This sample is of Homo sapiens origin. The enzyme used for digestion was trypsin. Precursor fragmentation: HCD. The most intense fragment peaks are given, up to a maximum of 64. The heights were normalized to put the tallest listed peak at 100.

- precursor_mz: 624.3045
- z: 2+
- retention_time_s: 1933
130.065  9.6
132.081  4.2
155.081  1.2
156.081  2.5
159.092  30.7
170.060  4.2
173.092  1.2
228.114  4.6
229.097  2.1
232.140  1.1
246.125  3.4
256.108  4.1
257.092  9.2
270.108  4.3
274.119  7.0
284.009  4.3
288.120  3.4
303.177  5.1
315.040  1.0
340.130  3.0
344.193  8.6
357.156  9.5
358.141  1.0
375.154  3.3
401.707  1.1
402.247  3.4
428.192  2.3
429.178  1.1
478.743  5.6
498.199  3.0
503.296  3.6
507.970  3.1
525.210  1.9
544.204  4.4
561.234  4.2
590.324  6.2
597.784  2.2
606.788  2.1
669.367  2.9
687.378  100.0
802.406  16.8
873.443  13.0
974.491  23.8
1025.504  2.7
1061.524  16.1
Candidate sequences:
  WSTAN[+0.9840]PSTVAGR (0.99)
Elemental formula: C53H82N16O19
Precursor mass error: +0.2 ppm
Protein: CLIP-associating protein 2 (CLASP2, O75122)
Species: Homo sapiens
Observed mass: 1246.594 Da
Order taken from the database: G11-R12
Fragment annotation: 155.081 internal TA-H2O, 159.092 W immonium, 173.092 internal TA, 232.140 y2, 246.125 a2, 256.108 b2-H2O, 270.108 internal TAN[+0.9840]-H2O, 274.119 b2, 288.120 internal TAN[+0.9840], 303.177 y3, 344.193 y7++, 357.156 b3-H2O, 375.154 internal STAN[+0.9840], 401.707 y8++, 402.247 y4, 428.192 b4-H2O, 478.743 y10-H2O++, 503.296 y5, 544.204 b5-NH3, 561.234 b5, 590.324 y6, 669.367 y7-H2O, 687.378 y7, 802.406 y8, 873.443 y9, 974.491 y10, 1061.524 y11